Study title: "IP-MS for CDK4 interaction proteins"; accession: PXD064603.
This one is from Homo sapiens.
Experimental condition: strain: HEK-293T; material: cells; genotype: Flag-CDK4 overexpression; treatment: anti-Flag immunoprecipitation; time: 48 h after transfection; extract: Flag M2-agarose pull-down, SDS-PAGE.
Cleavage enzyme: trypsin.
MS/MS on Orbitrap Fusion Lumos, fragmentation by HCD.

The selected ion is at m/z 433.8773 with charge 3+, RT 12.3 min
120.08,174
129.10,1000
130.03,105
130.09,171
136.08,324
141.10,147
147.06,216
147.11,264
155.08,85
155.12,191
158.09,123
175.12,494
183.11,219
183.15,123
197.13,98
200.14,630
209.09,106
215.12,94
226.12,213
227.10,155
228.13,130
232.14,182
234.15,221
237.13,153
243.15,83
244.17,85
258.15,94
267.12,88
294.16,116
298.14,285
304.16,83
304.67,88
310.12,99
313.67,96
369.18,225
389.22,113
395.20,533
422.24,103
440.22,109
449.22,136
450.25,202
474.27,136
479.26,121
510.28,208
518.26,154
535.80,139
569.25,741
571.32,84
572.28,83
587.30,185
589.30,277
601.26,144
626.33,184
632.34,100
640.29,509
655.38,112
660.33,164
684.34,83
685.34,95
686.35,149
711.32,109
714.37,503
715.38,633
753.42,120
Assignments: 569.25 [y4]; 395.20 [y3]; 640.29 [y5]; 175.12 [y1]; 136.08 [Y immonium]; 298.14 [internal PEA]; 589.30 [b5]; 369.18 [internal PEAA]; 232.14 [y2]; 660.33 [b6]; 518.26 [b4]; 158.09 [y1-NH3]; 389.22 [b3]; 711.32 [y6]; 440.22 [internal PEAAA]; 632.34 [a6]; 572.28 [b5-NH3]
ID: KYPEAAAC(+71.04)YGR (prob. 0.90)
Elemental formula: C57H86N16O17S
Monoisotopic mass: 1298.6078 Da
Precursor mass error: +1.8 ppm
Cleavages seen: 8 of 10
Order not shown by the fragments: K1-P3